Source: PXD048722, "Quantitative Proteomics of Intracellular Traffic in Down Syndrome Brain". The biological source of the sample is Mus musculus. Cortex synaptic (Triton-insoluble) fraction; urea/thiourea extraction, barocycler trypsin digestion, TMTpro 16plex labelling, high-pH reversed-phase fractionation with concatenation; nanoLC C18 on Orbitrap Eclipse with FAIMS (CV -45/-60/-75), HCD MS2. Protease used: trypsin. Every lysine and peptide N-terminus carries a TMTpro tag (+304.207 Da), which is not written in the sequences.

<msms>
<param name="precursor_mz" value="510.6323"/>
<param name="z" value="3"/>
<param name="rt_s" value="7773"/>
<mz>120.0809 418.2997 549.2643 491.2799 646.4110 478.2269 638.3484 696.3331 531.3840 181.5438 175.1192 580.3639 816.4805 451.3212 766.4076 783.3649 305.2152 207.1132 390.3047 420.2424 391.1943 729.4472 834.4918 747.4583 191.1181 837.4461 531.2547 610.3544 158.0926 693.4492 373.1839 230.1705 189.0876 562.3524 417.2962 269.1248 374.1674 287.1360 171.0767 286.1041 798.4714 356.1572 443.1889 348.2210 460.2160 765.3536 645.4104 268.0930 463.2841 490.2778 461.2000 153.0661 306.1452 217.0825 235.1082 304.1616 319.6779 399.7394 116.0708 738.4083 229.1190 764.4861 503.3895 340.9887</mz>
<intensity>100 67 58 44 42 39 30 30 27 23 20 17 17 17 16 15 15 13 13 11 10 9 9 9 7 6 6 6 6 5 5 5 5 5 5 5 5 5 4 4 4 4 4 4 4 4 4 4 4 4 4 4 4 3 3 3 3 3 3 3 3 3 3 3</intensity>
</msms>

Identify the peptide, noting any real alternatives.
DAFQALEK [99%]

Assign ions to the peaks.
120.0809 [Imm-F] | 305.2152 [cleaved tag] | 420.2424 [b1+] | 451.3212 [y1+] | 463.2841 [a2+] | 491.2799 [b2+] | 562.3524 [y2-H2O+] | 580.3639 [y2+] | 610.3544 [a3+] | 638.3484 [b3+] | 693.4492 [y3+] | 738.4083 [a4+] | 747.4583 [y4-NH3+] | 764.4861 [y4+] | 766.4076 [b4+] | 837.4461 [b5+]
Probable co-eluting peptide: LLDTSFASSER (3+), giving 175.1192 [y1+] | 304.1616 [y2+] | 391.1943 [y3+] | 478.2269 [y4+] | 531.3840 [b2+] | 549.2643 [y5+] | 646.4110 [b3+] | 696.3331 [y6+] | 783.3649 [y7+] | 834.4918 [b5+]